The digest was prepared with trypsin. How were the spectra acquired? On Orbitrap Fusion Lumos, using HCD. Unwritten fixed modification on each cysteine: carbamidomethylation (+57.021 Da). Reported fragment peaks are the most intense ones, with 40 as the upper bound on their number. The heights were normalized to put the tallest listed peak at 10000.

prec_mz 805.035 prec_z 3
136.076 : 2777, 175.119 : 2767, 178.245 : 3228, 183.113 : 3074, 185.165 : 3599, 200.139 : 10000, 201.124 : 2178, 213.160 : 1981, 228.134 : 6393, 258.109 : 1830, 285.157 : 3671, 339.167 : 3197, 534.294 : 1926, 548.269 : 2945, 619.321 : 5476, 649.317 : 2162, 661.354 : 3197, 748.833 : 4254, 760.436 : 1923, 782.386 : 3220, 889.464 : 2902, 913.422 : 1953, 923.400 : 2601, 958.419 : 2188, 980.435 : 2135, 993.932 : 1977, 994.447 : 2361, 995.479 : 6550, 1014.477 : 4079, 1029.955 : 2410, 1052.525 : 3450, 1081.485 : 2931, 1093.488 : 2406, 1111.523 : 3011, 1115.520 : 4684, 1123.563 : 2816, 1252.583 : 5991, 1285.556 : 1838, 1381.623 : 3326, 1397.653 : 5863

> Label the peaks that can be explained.
a2 at 200.14 | b2 at 228.13 | y10 at 1252.58 | y5 at 619.32 | y9 at 1115.52 | y8 at 1014.48 | b3 at 285.16 | y11 at 1381.62 | y6 at 782.39 | b4-NH3 at 339.17 | Y immonium at 136.08 | y1 at 175.12 | y20++ at 1093.49 | y16++ at 958.42 | y17++ at 993.93 | y7 at 913.42 | internal AGE at 258.11

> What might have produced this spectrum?
NLGAAAAGENYEHTTMYPEFAR
Assignment confidence: 99%

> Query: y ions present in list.
y1, y5, y6, y7, y8, y9, y10, y11, y16, y17 and y20.